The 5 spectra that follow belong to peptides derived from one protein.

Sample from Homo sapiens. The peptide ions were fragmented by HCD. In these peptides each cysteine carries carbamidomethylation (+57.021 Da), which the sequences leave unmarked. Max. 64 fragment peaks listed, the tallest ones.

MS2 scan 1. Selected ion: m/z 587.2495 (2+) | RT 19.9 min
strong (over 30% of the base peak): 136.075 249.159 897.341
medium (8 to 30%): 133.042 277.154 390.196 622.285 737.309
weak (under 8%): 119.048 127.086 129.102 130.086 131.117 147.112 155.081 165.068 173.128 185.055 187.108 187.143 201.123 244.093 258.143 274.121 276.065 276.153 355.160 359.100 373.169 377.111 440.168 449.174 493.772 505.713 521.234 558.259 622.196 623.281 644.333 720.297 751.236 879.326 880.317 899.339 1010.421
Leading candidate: YLCDTMNEK
How sure: 99%
Fragment ions:
136.075: Y immonium
249.159: a2
897.341: y7
622.285: y5
737.309: y6
390.196: y3
133.042: C(cam) immonium
277.154: b2
377.111: CDT internal
1010.421: y8
276.065: CD internal
373.169: y3-NH3
147.112: y1
879.326: y7-H2O
129.102: y1-H2O
521.234: y4
258.143: y2-H2O
449.174: y7^2
276.153: y2
274.121: LC internal
130.086: y1-NH3
244.093: NE internal
359.100: CDT-H2O internal
440.168: y7-H2O^2
505.713: y8^2

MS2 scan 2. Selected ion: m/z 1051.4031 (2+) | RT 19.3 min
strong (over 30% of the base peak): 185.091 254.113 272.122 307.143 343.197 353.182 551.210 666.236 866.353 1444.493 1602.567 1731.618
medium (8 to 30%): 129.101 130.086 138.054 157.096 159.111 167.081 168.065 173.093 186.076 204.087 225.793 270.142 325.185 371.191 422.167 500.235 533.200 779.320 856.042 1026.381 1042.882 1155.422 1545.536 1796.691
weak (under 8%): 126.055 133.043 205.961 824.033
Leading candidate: PSSVEGTCEECSIDEDCK
How sure: 99%
Fragment ions:
307.143: y2
666.236: y5
254.113: b3-H2O
1602.567: y13
353.182: b4-H2O
185.091: b2
1444.493: y11
866.353: y7
272.122: b3
343.197: a4
551.210: y4
1731.618: y14
1155.422: y9
422.167: y3
500.235: b5
129.101: y1-H2O
371.191: b4
167.081: b2-H2O
1042.882: p-NH3^2
533.200: y4-H2O
1026.381: y8
157.096: a2
1545.536: y12
779.320: y6
130.086: y1-NH3
133.043: C(cam) immonium

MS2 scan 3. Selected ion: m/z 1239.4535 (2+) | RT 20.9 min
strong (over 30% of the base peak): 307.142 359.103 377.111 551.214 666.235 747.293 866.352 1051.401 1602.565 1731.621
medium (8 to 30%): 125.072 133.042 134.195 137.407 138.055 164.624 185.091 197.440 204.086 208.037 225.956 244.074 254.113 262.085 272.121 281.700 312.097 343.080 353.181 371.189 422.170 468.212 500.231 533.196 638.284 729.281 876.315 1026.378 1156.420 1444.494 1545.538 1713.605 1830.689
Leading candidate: CTDPSSVEGTCEECSIDEDCK
How sure: 99%
Fragment ions:
1731.621: y14
307.142: y2
377.111: b3
666.235: y5
1602.565: y13
1051.401: y18^2
866.352: y7
551.214: y4
747.293: b7
359.103: b3-H2O
262.085: b2
422.170: y3
1713.605: y14-H2O
729.281: b7-H2O
500.231: PSSVE internal
133.042: a1
1545.538: y12
272.121: PSS internal
185.091: PS internal
371.189: PSSV internal
1830.689: y15
1026.378: y8
533.196: y4-H2O
254.113: PSS-H2O internal
1444.494: y11
244.074: b2-H2O

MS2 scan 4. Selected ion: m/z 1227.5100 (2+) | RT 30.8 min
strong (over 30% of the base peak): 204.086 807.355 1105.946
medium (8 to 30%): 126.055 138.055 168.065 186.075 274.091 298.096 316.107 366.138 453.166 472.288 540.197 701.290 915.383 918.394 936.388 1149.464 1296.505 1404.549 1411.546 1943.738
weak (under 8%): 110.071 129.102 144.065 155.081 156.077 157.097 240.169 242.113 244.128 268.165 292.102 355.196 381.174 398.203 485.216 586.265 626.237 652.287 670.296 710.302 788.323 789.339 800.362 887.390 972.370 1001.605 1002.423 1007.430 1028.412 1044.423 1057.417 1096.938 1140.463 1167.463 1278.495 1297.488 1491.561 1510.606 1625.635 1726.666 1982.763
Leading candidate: (+43.01)-LSPGLGCTDVDECAEPGLSHCH
How sure: 99%
Fragment ions:
807.355: y7
1105.946: y20^2
1149.464: y21^2
1411.546: y12
540.197: y4
918.394: y8-H2O
298.096: y2-H2O
1296.505: y11
1943.738: y17
453.166: y3
316.107: y2
936.388: y8
155.081: PG internal
1726.666: y15
1167.463: y10
398.203: b4
652.287: PGLSHC internal
1510.606: y13
485.216: PGLGC internal
157.097: b1
1096.938: y20-H2O^2
242.113: SPG internal
1625.635: y14
1007.430: y9
789.339: y7-H2O
972.370: y17^2
156.077: y1
110.071: H immonium
1140.463: y21-H2O^2
710.302: y6
1057.417: y19^2
1278.495: y11-H2O
355.196: SPGL internal
268.165: PGL internal
244.128: b2
129.102: a1
586.265: PGLGCT internal

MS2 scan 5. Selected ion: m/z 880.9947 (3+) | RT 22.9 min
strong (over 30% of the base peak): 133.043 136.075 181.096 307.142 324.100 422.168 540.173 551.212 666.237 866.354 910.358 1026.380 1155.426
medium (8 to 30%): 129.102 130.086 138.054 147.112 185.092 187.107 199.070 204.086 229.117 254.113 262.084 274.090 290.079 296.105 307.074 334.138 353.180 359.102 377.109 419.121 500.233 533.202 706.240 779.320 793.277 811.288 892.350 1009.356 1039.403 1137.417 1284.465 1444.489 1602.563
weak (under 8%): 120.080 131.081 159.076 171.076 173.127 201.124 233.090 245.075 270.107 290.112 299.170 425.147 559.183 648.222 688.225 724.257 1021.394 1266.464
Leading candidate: YCTDPSSVEGTCEECSIDEDCK
How sure: 99%
Fragment ions:
666.237: y5
307.142: y2
866.354: y7
324.100: b2
133.043: C(cam) immonium
136.075: Y immonium
1026.380: y8
422.168: y3
551.212: y4
910.358: b8
540.173: b4
1155.426: y9
779.320: y6
290.079: CE internal
793.277: b7-H2O
1284.465: y10
811.288: b7
147.112: y1
419.121: CEE internal
262.084: CT internal
533.202: y4-H2O
377.109: CTD internal
1039.403: b9
129.102: y1-H2O
892.350: b8-H2O
1137.417: y9-H2O
187.107: SV internal
1444.489: y11
130.086: y1-NH3
296.105: a2
359.102: CTD-H2O internal
500.233: PSSVE internal
706.240: b6-H2O
185.092: PS internal
1009.356: y8-NH3
229.117: VE internal
1602.563: y13
425.147: b3
1021.394: b9-H2O
245.075: DE internal
201.124: SI internal
131.081: GT-CO internal
1266.464: y10-H2O
724.257: b6
648.222: y5-H2O
159.076: GT internal
290.112: y2-NH3
173.127: SI-CO internal

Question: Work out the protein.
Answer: Uromodulin (UMOD, P07911).

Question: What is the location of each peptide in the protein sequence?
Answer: LSPGLGCTDVDECAEPGLSHCH (100-121), YCTDPSSVEGTCEECSIDEDCK (286-307), CTDPSSVEGTCEECSIDEDCK (287-307), PSSVEGTCEECSIDEDCK (290-307), YLCDTMNEK (569-577).

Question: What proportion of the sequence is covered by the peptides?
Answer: 53/640 residues (8%).